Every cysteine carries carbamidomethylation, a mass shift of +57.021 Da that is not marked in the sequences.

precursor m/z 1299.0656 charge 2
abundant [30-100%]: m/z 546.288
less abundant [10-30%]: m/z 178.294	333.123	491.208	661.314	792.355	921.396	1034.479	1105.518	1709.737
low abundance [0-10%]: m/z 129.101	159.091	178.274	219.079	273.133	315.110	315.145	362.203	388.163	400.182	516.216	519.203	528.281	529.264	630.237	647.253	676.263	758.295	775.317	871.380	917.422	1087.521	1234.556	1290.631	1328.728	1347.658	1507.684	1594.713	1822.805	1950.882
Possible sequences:
1. MSNWQGAIDSCLEALEMDPSNTK (very high)
Modifications: only the fixed ones
Elemental formula: C107H169N29O40S3
Monoisotopic mass: 2596.1244 Da
Precursor error: -3.0 ppm
Share of listed intensity explained: 87%
Bond coverage: 17 of 22
Protein: Peptidyl-prolyl cis-trans isomerase D (Ppid, Q9CR16)
Taxon: Mus musculus
Measured neutral mass: 2596.117 Da
Order taken from the database: M1-S2, G6-A7, P19-S20, N21-K23
Fragment assignments: 546.29 -> y5+, 921.40 -> y8+, 792.36 -> y7+, 661.31 -> y6+, 333.12 -> b3+, 1709.74 -> y15+, 1105.52 -> y10+, 1034.48 -> y9+, 491.21 -> a4+, 519.20 -> b4+, 630.24 -> b5-NH3+, 1234.56 -> y11+, 758.30 -> b7-NH3+, 1950.88 -> y18+, 775.32 -> b7+, 528.28 -> y5-H2O+, 871.38 -> b8-NH3+, 1594.71 -> y14+, 159.09 -> imm W, 400.18 -> int(PSNT), 529.26 -> y5-NH3+, 315.15 -> int(WQ), 1822.81 -> y16+, 362.20 -> y3+, 1347.66 -> y12+, 129.10 -> y1-H2O+, 315.11 -> b3-H2O+, 219.08 -> b2+, 516.22 -> int(SNWQ), 647.25 -> b5+, 1507.68 -> y13+, 1087.52 -> y10-H2O+, 388.16 -> int(SNW)

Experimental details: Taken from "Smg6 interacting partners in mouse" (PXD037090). The biological source of the sample is Mus musculus. The sample: material: chromatoid body from testis; genotype: control (Smg6 floxed, Ngn3-Cre negative); extract: DDX4 immunoprecipitation (chromatoid body isolation). Cleavage enzyme: trypsin. Spectra were acquired by HCD fragmentation; the instrument was LTQ Orbitrap Elite.